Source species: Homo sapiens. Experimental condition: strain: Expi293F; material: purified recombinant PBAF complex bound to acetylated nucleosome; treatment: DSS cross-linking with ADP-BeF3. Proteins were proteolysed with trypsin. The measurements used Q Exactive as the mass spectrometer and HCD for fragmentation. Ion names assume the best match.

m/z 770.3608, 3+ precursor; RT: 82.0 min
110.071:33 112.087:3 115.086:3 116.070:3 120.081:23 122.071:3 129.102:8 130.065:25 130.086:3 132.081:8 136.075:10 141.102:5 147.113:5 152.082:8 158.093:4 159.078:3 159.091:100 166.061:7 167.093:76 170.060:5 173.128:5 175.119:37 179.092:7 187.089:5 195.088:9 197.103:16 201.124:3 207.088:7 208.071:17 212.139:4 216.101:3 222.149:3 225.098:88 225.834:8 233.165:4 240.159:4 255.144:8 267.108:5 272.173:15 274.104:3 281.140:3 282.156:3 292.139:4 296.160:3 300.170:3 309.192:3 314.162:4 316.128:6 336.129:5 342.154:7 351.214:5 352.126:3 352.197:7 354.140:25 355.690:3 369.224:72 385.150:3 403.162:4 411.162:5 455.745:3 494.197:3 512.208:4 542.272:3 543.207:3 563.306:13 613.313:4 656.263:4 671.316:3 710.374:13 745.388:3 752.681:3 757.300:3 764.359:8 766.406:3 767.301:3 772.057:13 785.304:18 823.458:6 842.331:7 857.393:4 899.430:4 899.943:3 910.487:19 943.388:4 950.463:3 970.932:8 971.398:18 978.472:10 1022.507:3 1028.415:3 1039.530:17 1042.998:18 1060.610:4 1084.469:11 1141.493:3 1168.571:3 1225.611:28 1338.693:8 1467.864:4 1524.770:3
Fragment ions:
175.12 y1 +R
272.17 y2 +P
369.22 y3 +P
563.31 y4 +H(cam)
282.16 y4++
710.37 y5 +F
355.69 y5++
823.46 y6 +L
910.49 y7 +S
455.75 y7++
1039.53 y8 +E
1225.61 y9 +W
613.31 y9++
1338.69 y10 +I
1524.77 y11 +W
899.43 y14++ +SGE
978.47 y16++ +GT
1043.00 y17++ +E
225.10 b2 +SH
354.14 b3 +E
411.16 b4 +G
512.21 b5 +T
656.26 b7 +SG
785.30 b8 +E
1084.47 b10 +WI
970.93 b16++
158.09 y1-NH3
255.14 y2-NH3
351.21 y3-H2O
352.20 y3-NH3
1022.51 y8-NH3
207.09 b2-H2O
336.13 b3-H2O
494.20 b5-H2O
767.30 b8-H2O
197.10 a2
764.36 prec-H2O+++
173.13 internal SL-CO
201.12 internal SL
267.11 internal HE
274.10 internal SGE
292.14 internal H(cam)P
300.17 internal WI
314.16 internal FH(cam)-CO
316.13 internal EW
342.15 internal FH(cam)
385.15 internal WES-H2O
403.16 internal WES
542.27 internal SLFH(cam)
110.07 imm(H)
112.09 imm(R-NH3)
120.08 imm(F)
159.09 imm(W)
ID: SHEGTSGEWIWESLFH(cam)PPR [0.90]
Formula: C105H145N29O31 | Precursor mass error: -2.4 ppm | Backbone bonds with an ion: 16 of 18 | Measured neutral mass: 2308.061 Da | Residues the ladder does not order: S1-H2, S6-G7